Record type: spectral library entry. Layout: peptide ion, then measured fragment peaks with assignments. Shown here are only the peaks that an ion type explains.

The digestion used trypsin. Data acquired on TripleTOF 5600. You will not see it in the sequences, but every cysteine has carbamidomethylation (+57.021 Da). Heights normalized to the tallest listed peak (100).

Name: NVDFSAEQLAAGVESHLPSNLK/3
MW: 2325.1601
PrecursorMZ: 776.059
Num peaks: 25
120.081 25 immonium F
186.121 23 a2
214.117 33 b2
235.108 10 internal FS
260.199 7 y2
288.119 5 internal SAE
329.144 27 b3
384.222 6 internal QLAA
476.213 6 b4
558.325 56 y5
617.263 5 b6-NH3
671.415 10 y6
718.402 10 y14++
808.464 9 y7
846.966 10 y16++
895.491 7 y8
999.520 18 y19++
1180.650 18 y11
1251.681 24 y12
1322.701 13 y13
1435.806 6 y14
1763.935 18 y17
1850.947 30 y18
2113.054 100 y20
2326.161 63 parent
Confidence: 0.99